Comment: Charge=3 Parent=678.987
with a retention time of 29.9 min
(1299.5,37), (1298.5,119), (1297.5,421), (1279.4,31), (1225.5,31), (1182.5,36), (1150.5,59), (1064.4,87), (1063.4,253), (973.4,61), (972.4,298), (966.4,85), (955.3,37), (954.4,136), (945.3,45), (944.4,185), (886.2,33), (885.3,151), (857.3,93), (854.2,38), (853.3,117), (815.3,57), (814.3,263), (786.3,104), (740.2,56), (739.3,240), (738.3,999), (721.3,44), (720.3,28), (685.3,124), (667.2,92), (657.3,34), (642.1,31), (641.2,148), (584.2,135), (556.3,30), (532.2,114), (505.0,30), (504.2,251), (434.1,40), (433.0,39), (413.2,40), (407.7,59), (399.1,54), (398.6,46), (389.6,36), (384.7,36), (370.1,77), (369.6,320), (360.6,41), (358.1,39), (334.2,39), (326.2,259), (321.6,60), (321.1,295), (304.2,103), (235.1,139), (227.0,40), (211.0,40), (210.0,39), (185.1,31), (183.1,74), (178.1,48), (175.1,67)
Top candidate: SRGGPETEASPLDPHAEER
Confidence: 99%
Other possibilities: -
Mods: none; Explained intensity: 79%; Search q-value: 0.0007; Peptide ends: one end was not made by the enzyme; Order not fixed by the main ion series: S1-G4, P5-E6
Fragment matches: 175.1 (y_1), 304.2 (y_2), 433.0 (y_3), 504.2 (y_4), 641.2 (y_5), 321.1 (y_5^2+), 738.3 (y_6), 369.6 (y_6^2+), 853.3 (y_7), 966.4 (y_8), 1063.4 (y_9), 532.2 (y_9^2+), 1150.5 (y_10), 358.1 (b_4), 584.2 (b_6), 685.3 (b_7), 814.3 (b_8), 885.3 (b_9), 972.4 (b_10), 1182.5 (b_12), 1297.5 (b_13), 720.3 (y_6-H2O), 721.3 (y_6-NH3), 227.0 (b_2-NH3), 954.4 (b_10-H2O), 657.3 (a_7), 786.3 (a_8), 944.4 (a_10), 857.3 (b_17-H2O^2+ or a_9), 505.0 (y_4 iso1), 642.1 (y_5 iso1), 739.3 (y_6 iso1), 815.3 (b_8 iso1), 854.2 (y_7 iso1), 886.2 (b_9 iso1), 973.4 (b_10 iso1), 1064.4 (y_9 iso1), 1298.5 (b_13 iso1)

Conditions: The digesting enzyme was trypsin. Fragmentation = HCD. Fragment m/z values are accurate only to about 0.5.